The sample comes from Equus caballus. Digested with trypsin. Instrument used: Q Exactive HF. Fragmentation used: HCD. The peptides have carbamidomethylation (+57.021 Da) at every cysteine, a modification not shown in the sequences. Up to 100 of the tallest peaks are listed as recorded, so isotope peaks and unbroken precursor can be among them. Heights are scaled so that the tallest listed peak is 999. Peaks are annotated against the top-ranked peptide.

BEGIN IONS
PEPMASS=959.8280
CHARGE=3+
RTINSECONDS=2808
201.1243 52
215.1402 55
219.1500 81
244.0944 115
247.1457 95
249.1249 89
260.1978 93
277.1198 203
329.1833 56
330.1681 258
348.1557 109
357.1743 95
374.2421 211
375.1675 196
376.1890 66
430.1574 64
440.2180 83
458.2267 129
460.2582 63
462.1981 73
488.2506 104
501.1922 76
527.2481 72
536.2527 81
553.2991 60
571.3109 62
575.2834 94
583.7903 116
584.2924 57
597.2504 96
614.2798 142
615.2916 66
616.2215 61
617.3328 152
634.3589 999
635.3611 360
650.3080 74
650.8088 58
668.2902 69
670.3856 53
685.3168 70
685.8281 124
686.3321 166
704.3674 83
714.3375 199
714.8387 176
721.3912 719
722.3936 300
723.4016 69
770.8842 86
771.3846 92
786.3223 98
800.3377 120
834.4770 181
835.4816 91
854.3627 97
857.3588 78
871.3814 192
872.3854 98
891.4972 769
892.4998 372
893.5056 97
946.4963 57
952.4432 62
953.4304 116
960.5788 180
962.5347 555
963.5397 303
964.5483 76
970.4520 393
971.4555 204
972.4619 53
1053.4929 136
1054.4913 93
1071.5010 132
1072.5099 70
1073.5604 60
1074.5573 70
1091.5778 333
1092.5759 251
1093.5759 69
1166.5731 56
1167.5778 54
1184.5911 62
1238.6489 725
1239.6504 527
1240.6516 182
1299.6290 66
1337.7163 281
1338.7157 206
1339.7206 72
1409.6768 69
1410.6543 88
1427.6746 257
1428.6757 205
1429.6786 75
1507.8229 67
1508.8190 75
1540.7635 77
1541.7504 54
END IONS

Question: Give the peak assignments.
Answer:
mz,ion
260.1978,y2
374.2421,y3
634.3589,y5
721.3912,y6
834.4770,y7
891.4972,y8
962.5347,y9
1091.5778,y10
1238.6489,y11
1337.7163,y12
1507.8229,y14
614.2798,b6
685.3168,b7
871.3814,b9
970.4520,b10
1071.5010,b11
1184.5911,b12
1427.6746,b15
1540.7635,b16
617.3328,y5-NH3
704.3674,y6-NH3
1073.5604,y10-H2O
1074.5573,y10-NH3
597.2504,b6-NH3
668.2902,b7-NH3
854.3627,b9-NH3
952.4432,b10-H2O
953.4304,b10-NH3
1053.4929,b11-H2O
1166.5731,b12-H2O
1410.6543,b15-NH3
201.1243,internal VT
215.1402,internal TL
219.1500,internal VF-CO
244.0944,internal NE
247.1457,internal VF
249.1249,internal FE-CO
277.1198,internal FE
329.1833,internal AGLS
330.1681,internal TLD
348.1557,internal FEA
375.1675,internal PYN
376.1890,internal VFE
430.1574,internal ADNE
462.1981,internal SPYN
488.2506,internal PYNL
635.3611,y5 M+1
722.3936,y6 M+1
723.4016,y6 M+2
835.4816,y7 M+1
872.3854,b9 M+1
892.4998,y8 M+1
893.5056,y8 M+2
963.5397,y9 M+1
964.5483,y9 M+2
971.4555,b10 M+1
972.4619,b10 M+2
1054.4913,b11-H2O M+1
1072.5099,b11 M+1
1092.5759,y10 M+1
1093.5759,y10 M+2
1167.5778,b12-H2O M+1
1239.6504,y11 M+1
1240.6516,y11 M+2
1338.7157,y12 M+1
1339.7206,y12 M+2
1428.6757,b15 M+1
1429.6786,b15 M+2
1508.8190,y14 M+1

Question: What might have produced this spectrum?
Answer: AIADNEADAVTLDAGLVFEAGLSPYNLK
Estimated probability: 0.99

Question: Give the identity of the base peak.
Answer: The peak at m/z 634.3589 is the ion y5, which here means the last 5 residues (PYNLK), charge 1+.

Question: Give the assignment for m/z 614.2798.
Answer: m/z: 614.2798 | Ion: b6 | Description: the first 6 residues (AIADNE), charge 1+

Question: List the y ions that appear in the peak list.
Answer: y2, y3, y5, y6, y7, y8, y9, y10, y11, y12 and y14.

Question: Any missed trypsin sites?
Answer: No.